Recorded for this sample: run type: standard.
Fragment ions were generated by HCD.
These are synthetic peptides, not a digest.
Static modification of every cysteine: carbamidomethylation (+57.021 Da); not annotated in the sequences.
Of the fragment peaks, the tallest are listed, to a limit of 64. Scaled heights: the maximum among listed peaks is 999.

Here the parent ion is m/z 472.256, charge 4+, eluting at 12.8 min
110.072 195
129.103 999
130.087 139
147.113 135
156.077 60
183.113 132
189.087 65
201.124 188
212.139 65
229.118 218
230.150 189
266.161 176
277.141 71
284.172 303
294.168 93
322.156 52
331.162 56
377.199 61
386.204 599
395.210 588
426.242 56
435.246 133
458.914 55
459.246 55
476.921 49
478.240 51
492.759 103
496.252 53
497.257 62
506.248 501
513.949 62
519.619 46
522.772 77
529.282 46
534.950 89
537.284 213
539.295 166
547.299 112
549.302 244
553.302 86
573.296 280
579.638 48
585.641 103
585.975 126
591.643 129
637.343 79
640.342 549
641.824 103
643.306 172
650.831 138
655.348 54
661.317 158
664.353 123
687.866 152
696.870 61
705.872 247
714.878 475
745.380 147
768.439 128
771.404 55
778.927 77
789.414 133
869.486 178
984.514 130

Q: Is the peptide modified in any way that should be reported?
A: No, none.

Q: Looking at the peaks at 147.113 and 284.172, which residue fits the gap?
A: Gap 137.059: histidine (H), residue mass 137.059.

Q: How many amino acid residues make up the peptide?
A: Residue count: 16.

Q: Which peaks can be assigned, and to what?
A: 129.103 y1-H2O, 386.204 y6-H2O++, 395.210 y6++, 506.248 internal RPDH, 714.878 y12++, 284.172 y2, 705.872 y12-H2O++, 549.302 b10++, 229.118 b2, 110.072 imm H, 230.150 internal TK, 201.124 a2, 266.161 y2-H2O, 130.087 y1-NH3, 147.113 y1, 789.414 y6, 591.643 y15+++, 664.353 y11++, 294.168 internal HR, 534.950 b14+++, 553.302 y14+++, 778.927 y13++, 212.139 internal TK-H2O, 771.404 y6-H2O, 655.348 y11-H2O++, 496.252 y4, 478.240 y4-H2O, 476.921 y12+++, 519.619 y13+++

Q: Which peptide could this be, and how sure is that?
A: LDTKTGLRPDHRPDHK 99%